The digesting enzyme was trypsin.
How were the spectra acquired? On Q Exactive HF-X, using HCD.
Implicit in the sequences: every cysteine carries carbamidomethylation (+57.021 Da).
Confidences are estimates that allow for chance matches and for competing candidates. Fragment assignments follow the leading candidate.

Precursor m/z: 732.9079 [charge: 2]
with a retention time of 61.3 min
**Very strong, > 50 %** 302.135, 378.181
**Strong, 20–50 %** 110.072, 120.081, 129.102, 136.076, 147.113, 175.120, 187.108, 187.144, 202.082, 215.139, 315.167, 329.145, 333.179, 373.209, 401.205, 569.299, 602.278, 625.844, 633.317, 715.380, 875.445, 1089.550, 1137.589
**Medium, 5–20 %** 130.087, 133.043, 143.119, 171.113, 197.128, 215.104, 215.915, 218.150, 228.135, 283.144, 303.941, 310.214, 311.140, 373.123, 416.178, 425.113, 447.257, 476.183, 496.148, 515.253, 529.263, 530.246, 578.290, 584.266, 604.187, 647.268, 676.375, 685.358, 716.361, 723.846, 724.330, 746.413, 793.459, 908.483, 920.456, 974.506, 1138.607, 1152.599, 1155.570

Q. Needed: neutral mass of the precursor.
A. A neutral mass of 1463.801 Da follows from (m/z − 1.00728) × 2.

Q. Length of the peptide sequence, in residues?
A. A total of 13 residues.

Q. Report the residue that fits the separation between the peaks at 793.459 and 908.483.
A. Peak-to-peak difference 115.024; matches aspartate (D), residue mass 115.027.

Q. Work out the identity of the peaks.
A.
* 215.139 = b2
* 129.102 = y1-H2O
* 147.113 = y1
* 1137.589 = y10
* 569.299 = y10++
* 625.844 = y11++
* 120.081 = imm. F
* 187.144 = a2
* 793.459 = y7
* 310.214 = b3-H2O
* 197.128 = b2-H2O
* 130.087 = y1-NH3
* 908.483 = y8

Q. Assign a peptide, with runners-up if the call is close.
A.
1. LTITQDGNKFTVK (confident)

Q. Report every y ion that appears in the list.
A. y1, y7, y8, y10 and y11.